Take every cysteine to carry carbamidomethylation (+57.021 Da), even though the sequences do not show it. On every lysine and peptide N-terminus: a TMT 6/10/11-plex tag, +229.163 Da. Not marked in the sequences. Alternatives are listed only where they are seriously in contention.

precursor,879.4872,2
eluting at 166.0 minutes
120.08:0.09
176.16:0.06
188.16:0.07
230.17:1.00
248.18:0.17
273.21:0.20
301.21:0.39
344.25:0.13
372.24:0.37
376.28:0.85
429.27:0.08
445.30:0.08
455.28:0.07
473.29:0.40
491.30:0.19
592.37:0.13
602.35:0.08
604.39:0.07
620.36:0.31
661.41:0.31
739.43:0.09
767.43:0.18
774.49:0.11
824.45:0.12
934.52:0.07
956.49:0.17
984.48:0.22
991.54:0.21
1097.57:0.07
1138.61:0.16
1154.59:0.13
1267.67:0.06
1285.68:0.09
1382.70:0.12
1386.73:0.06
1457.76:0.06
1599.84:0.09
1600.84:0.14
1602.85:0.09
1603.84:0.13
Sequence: AATFFGCIGIDK (99%)
Modified residues: only the fixed ones; Molecular formula: C75[13C]8H130N16[15N]2O21S; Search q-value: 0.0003; From protein: Adenosine kinase (ADK, P55263); Location: 100-111; Protein's organism: Homo sapiens; Neutral mass: 1756.960 Da; Stretches of unproven order: none
Assignments: 120.08 Imm-F, 230.17 cleaved tag, 273.21 a(1), 301.21 b(1), 344.25 a(2), 372.24 b(2), 376.28 y(1), 445.30 a(3), 455.28 b(3)-18, 473.29 b(3), 491.30 y(2), 592.37 a(4), 602.35 b(4)-18, 604.39 y(3), 620.36 b(4), 661.41 y(4), 739.43 a(5), 767.43 b(5), 774.49 y(5), 824.45 b(6), 934.52 y(6), 956.49 a(7), 984.48 b(7), 991.54 y(7), 1097.57 b(8), 1138.61 y(8), 1154.59 b(9), 1267.67 b(10), 1285.68 y(9), 1382.70 b(11), 1386.73 y(10), 1457.76 y(11)

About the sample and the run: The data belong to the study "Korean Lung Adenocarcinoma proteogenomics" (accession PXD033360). Source organism: Homo sapiens. Conditions of this sample: material: lung tissue; clinical group: never-smoker lung adenocarcinoma without EGFR or ALK alteration; extract: tryptic peptides, high-pH reversed-phase fraction, global proteome; fraction: 22. The protease used was trypsin. The mass spectrometer used was Q Exactive, with HCD as the fragmentation method.